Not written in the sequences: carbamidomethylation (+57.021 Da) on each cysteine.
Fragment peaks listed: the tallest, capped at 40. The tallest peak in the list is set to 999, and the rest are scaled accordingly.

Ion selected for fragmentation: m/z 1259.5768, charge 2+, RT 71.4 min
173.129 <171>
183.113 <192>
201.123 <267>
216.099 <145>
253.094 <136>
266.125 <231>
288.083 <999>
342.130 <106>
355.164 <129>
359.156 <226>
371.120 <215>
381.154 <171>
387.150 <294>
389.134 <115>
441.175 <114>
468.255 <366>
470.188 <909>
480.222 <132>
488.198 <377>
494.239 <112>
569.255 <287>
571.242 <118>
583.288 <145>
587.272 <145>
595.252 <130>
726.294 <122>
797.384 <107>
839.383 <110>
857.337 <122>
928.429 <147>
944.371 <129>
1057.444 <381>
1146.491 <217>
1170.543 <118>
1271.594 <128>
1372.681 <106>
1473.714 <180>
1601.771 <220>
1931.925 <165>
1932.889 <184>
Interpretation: DGDVTVTNDGATILSMMDVDHQIA
Probability: 99%
Alternative assignments: none
Modified residues: none
Formula: C103H168N28O41S2
Calculated mass: 2517.1363 Da
Cleavages seen: 12 of 23
From protein: T-complex protein 1 subunit epsilon (CCT5, P48643)
Residues: 65-88
Organism: Homo sapiens
Precursor neutral mass: 2517.139 Da
Peak assignments:
173.129 internal VT-CO
183.113 internal VT-H2O
201.123 internal VT
216.099 internal TN
253.094 internal DH
266.125 internal HQ
288.083 b(3)
359.156 a(4)
381.154 internal DHQ
387.150 b(4)
468.255 y(4)
470.188 b(5)-H2O
480.222 internal VDHQ
488.198 b(5)
494.239 internal DHQI
569.255 b(6)-H2O
583.288 y(5)
587.272 b(6)
797.384 y(7)
928.429 y(8)
1146.491 b(12)
1372.681 b(14)
1473.714 y(13)
1601.771 y(15)

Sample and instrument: Sampled organism(s): Homo sapiens. Recorded for this sample: clinical group: histologically normal; time: adult; material: monocytes; extract: basic reversed-phase peptide fractionation; method: basic reversed-phase fractionation, LTQ Orbitrap Elite; fraction: 08. These are HCD spectra.